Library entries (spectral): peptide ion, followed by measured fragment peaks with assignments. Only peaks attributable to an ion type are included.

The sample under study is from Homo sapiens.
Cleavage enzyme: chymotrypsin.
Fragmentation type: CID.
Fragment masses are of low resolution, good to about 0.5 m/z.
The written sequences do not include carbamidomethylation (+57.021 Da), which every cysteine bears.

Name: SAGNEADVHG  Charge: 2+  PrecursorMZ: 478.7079
mz:798.36 int:1000 <y8>
mz:469.61 int:977 <p-H2O++>
mz:498.25 int:711 <y5>
mz:627.33 int:425 <y6>
mz:427.22 int:325 <y4>
mz:442.19 int:283 <b5-NH3>
mz:799.35 int:242 <y8 iso1>
mz:399.76 int:239 <y8++>
mz:459.21 int:239 <b5>
mz:312.18 int:226 <y3 or b4-H2O>
mz:314.15 int:208 <y6++>
mz:294.22 int:170 <y3-H2O>
mz:159.03 int:168 <b2>
mz:741.35 int:144 <y7>
mz:441.25 int:140 <b5-H2O or b9++>
mz:330.17 int:137 <b4>
mz:645.27 int:136 <b7>
mz:499.21 int:116 <y5 iso1>
mz:435.38 int:115 <y9++>
mz:513.22 int:90 <b6-NH3>
mz:213.12 int:83 <y2>
mz:781.36 int:75 <y8-NH3>
mz:443.18 int:75 <b5-NH3 iso1>
mz:216.18 int:61 <b3>
mz:609.25 int:61 <y6-H2O>
mz:723.37 int:61 <y7-H2O>
mz:530.27 int:60 <b6>
Confidence in the match: confident, 99%

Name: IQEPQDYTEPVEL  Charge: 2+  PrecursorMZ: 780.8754
mz:1104.51 int:1000 <b9>
mz:457.30 int:529 <y4>
mz:874.40 int:371 <b7>
mz:975.44 int:346 <b8>
mz:771.71 int:261 <p-H2O++>
mz:1105.48 int:253 <b9 iso1>
mz:586.30 int:250 <y5>
mz:687.37 int:247 <y6>
mz:711.33 int:164 <b6>
mz:850.45 int:158 <y7>
mz:1300.64 int:121 <b11>
mz:569.32 int:86 <y5-NH3>
mz:688.56 int:85 <y6 iso1>
mz:976.50 int:80 <b8 iso1>
mz:1190.50 int:71 <y10>
mz:958.36 int:58 <b8-NH3>
mz:875.41 int:58 <b7 iso1>
mz:1086.42 int:56 <b9-H2O>
mz:458.27 int:54 <y4 iso1>
Confidence in the match: confident, 99%

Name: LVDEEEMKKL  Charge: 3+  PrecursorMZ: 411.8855
mz:511.46 int:1000 <y8++>
mz:561.01 int:219 <y9++>
mz:185.22 int:105 <a2>
mz:213.23 int:63 <b2>
mz:453.89 int:26 <y7++>
Confidence in the match: confident, 99%